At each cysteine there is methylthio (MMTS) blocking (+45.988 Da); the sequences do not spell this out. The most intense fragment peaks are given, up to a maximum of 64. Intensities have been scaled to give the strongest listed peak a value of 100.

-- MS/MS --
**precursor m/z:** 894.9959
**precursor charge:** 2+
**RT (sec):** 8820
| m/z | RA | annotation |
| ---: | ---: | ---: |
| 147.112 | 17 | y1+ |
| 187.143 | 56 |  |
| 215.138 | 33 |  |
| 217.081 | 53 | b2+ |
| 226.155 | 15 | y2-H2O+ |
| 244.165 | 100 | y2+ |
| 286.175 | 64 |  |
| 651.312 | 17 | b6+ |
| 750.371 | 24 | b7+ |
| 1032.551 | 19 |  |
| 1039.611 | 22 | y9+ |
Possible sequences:
* SELPSHVVQLLDNLPK, strong, 90%
PTMs: none
Molecular formula: C80H133N21O25
Monoisotopic mass: 1787.9781 Da
Error: -0.5 ppm
Matched intensity: 59%
Taxon: Saccharomyces cerevisiae
Observed mass: 1787.977 Da

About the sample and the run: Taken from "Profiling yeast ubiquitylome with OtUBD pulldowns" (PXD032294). The sample derives from Saccharomyces cerevisiae. Recorded for this sample: material: whole cell lysate, affinity pulldown eluate; medium: YPD; time: mid-exponential phase. Proteolytic enzyme: trypsin. Acquisition instrument: Q Exactive.